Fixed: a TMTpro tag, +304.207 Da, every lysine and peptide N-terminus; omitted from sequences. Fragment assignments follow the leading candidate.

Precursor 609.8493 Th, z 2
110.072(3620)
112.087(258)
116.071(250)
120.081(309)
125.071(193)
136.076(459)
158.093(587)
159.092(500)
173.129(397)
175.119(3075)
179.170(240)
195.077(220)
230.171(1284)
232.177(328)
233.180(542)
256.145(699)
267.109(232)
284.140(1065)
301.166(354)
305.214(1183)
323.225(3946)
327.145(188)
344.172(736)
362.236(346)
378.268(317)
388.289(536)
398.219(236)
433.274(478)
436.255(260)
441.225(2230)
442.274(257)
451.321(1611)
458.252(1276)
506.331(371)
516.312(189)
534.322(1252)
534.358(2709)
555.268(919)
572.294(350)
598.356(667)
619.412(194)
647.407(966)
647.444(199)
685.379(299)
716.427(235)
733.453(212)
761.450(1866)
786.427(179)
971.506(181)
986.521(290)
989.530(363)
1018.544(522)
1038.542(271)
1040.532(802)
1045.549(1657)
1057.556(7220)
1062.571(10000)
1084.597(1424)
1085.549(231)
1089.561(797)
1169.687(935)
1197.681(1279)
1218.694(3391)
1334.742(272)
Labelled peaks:
1218.694 prec
175.119 y1
441.225 y3-NH3
761.450 b5
458.252 y3
534.322 b3
305.214 intact tag
647.407 b4
555.268 y4-NH3
344.172 y2-NH3
158.093 y1-NH3
159.092 imm W
433.274 b2
506.331 a3
572.294 y4
362.236 b1
685.379 y5
112.087 imm R-NH3
733.453 a5
619.412 a4
516.312 b3-H2O
786.427 y6
Assignment: GATLNPWR
Assignment confidence: almost certain
Modified residues: only the fixed ones; Molecular formula: C49[13C]7H88N14[15N]2O14; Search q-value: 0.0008; Stretches of unproven order: P6-W7

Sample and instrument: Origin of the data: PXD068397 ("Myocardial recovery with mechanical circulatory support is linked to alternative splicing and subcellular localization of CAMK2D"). Species of origin: Homo sapiens. The peptides come from proteins digested with trypsin. Measurements were performed with Q Exactive HF-X as the instrument. Charge deconvolution was applied to those fragments whose charge was readable.